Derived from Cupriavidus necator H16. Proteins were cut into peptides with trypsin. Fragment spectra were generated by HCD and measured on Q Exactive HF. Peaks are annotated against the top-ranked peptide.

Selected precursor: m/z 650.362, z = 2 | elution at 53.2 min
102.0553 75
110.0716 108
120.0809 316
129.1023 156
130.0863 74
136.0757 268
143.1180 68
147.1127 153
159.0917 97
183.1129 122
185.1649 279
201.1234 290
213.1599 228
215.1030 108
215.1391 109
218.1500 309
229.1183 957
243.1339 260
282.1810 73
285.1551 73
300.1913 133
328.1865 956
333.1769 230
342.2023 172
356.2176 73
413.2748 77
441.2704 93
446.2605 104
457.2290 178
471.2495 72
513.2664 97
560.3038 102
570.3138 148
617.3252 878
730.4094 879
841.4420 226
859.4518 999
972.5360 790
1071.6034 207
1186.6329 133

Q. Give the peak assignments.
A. {"immonium E": 102.0553, "y1-H2O": 129.1023, "y1-NH3": 130.0863, "y1": 147.1127, "int. VL-CO": 185.1649, "a2": 201.1234, "int. VL": 213.1599, "int. DV": 215.1030, "int. LE-CO": 215.1391, "y2": 218.1500, "b2": 229.1183, "int. LE": 243.1339, "int. LGN": 285.1551, "a3": 300.1913, "b3": 328.1865, "y3": 333.1769, "int. VLE": 342.2023, "int. LEL": 356.2176, "a4": 413.2748, "b4": 441.2704, "y4": 446.2605, "int. DVLE": 457.2290, "y5": 560.3038, "b5": 570.3138, "y6": 617.3252, "y7": 730.4094, "y8-H2O": 841.4420, "y8": 859.4518, "y9": 972.5360, "y10": 1071.6034, "y11": 1186.6329}

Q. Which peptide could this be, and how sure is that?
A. LDVLELGNLDAK (confident, 99%)

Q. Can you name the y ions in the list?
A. y1, y2, y3, y4, y5, y6, y7, y8, y9, y10 and y11.

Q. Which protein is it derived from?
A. GDP-mannose 4,6-dehydratase (gmd, Q0K7P5), residues 209 to 220.

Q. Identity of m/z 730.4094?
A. The peak at m/z 730.4094 is the ion y7, which here means the last 7 residues (LGNLDAK), charge 1+.